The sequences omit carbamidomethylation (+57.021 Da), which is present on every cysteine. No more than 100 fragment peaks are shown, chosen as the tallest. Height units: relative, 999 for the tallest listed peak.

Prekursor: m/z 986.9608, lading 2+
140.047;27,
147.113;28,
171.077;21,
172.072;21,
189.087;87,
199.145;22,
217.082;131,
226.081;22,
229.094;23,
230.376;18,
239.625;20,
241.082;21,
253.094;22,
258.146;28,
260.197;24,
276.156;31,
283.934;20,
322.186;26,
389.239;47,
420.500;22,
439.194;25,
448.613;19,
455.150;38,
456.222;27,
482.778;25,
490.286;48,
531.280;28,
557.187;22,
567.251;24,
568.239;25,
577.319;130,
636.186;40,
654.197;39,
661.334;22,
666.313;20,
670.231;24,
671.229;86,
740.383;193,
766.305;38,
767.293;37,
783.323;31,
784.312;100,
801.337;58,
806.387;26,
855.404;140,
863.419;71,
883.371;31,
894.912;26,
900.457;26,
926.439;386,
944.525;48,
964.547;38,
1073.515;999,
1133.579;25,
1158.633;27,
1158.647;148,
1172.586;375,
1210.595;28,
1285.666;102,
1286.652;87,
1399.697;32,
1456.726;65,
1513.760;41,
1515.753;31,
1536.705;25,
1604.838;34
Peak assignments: [(147.113, "y1 +K"), (276.156, "y2 +E"), (389.239, "y3 +L"), (490.286, "y4 +T"), (577.319, "y5 +S"), (740.383, "y6 +Y"), (855.404, "y7 +D"), (926.439, "y8 +A"), (1073.515, "y9 +F"), (1172.586, "y10 +V"), (1285.666, "y11 +L"), (1399.697, "y12 +N"), (1456.726, "y13 +G"), (1513.760, "y14 +G"), (217.082, "b2 +SE"), (801.337, "b8"), (258.146, "y2-H2O"), (557.187, "b6-NH3"), (671.229, "b7-NH3"), (783.323, "b8-H2O"), (784.312, "b8-NH3"), (883.371, "b9-NH3"), (189.087, "a2"), (172.072, "int. NG"), (229.094, "int. NGG")]
Proposed peptides:
1. SEENGGNLVFADYSTLEK: 99%
Mods: none; Elemental formula: C85H129N21O33; Source protein: Tyrosine--tRNA ligase (NEMVEDRAFT_v1g217910, A7SV20); Protein's organism: Nematostella vectensis; Observed mass: 1971.907 Da

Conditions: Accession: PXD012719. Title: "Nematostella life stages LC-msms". The specimen is from Nematostella vectensis. Digestion of the proteins employed trypsin. These spectra were measured on Q Exactive. The peak lists were processed by MaxQuant, which moves fragments of known charge to their 1+ m/z.